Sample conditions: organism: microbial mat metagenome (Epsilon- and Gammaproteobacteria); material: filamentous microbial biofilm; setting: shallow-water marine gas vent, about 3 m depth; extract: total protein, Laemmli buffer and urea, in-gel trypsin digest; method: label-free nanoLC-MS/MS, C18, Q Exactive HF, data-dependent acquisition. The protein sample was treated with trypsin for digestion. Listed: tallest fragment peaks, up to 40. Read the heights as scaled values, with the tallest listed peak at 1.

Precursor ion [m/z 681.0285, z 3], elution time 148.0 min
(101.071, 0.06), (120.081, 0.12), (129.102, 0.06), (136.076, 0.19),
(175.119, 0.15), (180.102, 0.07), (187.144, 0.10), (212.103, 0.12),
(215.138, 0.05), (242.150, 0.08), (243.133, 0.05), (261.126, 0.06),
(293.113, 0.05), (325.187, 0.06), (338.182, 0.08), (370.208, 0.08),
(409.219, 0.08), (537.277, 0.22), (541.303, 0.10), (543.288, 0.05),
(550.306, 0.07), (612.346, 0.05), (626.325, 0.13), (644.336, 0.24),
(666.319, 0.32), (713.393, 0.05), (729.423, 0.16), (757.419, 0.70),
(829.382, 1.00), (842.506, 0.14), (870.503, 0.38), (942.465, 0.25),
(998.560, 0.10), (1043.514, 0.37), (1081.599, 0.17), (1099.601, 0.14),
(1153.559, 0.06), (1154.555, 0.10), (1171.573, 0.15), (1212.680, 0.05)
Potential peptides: {"DRTGLTLLQTIYEQAYR": "99%"}
Mods: none; Theoretical neutral mass: 2040.0640 Da; Precursor mass error: -0.2 ppm; Share of listed intensity explained: 89%; Order taken from the database: D1-L5
Identified fragments:
- immonium Q, 101.071
- immonium Y, 136.076
- y(1), 175.119
- internal LT-CO, 187.144
- internal LT, 215.138
- internal LQ, 242.150
- internal YE, 293.113
- y(2), 338.182
- b(7)-H2O^2, 370.208
- y(3), 409.219
- y(4), 537.277
- b(10)-H2O^2, 541.303
- b(5), 543.288
- b(10)^2, 550.306
- b(6)-H2O, 626.325
- b(6), 644.336
- y(5), 666.319
- a(7), 729.423
- b(7), 757.419
- y(6), 829.382
- a(8), 842.506
- b(8), 870.503
- y(7), 942.465
- b(9), 998.560
- y(8), 1043.514
- b(10)-H2O, 1081.599
- b(10), 1099.601
- y(9)-H2O, 1153.559
- y(9)-NH3, 1154.555
- y(9), 1171.573